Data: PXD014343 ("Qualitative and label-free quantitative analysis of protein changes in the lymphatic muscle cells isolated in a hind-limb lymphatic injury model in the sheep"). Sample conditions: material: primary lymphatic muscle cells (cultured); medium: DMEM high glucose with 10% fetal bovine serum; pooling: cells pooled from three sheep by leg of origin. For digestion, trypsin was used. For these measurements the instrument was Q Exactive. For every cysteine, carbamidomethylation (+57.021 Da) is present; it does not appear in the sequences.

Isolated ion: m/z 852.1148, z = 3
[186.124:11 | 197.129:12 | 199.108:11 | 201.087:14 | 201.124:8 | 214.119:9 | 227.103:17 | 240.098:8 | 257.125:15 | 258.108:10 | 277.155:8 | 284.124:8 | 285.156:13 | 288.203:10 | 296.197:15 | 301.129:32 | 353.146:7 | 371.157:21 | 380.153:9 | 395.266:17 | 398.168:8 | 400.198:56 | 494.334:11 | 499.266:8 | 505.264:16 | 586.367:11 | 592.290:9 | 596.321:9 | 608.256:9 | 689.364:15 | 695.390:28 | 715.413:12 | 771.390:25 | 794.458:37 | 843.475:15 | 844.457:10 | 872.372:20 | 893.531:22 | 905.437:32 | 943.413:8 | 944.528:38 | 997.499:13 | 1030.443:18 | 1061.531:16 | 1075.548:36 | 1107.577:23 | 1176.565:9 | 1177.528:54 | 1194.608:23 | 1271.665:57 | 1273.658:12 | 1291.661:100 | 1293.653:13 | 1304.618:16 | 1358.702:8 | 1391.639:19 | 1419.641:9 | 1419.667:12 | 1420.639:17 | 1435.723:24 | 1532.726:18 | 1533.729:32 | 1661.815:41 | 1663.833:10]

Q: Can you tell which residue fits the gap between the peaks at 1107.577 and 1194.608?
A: The residue mass of serine (S) is 87.032, which matches the gap of 87.031.

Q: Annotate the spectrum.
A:
internal VP 197.13
internal PE-CO 199.11
internal PE 227.10
internal QE-H2O 240.10
internal QE 258.11
internal PEG 284.12
y(2) 288.20
internal VPV 296.20
b(2) 301.13
internal PEGS 371.16
internal VPVV 395.27
b(3) 400.20
internal PVVVV 494.33
y(5) 586.37
b(5) 596.32
b(6) 695.39
y(6) 715.41
b(7) 794.46
y(7) 843.48
b(8) 893.53
y(8) 944.53
b(20)-H2O^2+ 1075.55
y(9) 1107.58
y(10) 1194.61
y(11)-H2O 1273.66
y(11) 1291.66
y(13) 1435.72
y(15) 1661.82

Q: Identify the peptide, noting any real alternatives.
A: YHVPVVVVPEGSPSYTQEQAVLR - 0.99

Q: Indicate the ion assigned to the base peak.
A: m/z 1291.661 represents y(11), namely the last 11 residues (PSYTQEQAVLR), charge 1+.

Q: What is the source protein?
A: Ribophorin II (RPN2, A0AC11B8P2), residues 267 to 289 (other genes whose proteins hold it: 1).

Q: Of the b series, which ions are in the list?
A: b2, b3, b5, b6, b7 and b8.

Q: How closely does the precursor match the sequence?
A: The calculated m/z is 852.1149, so the error is -0.1 ppm.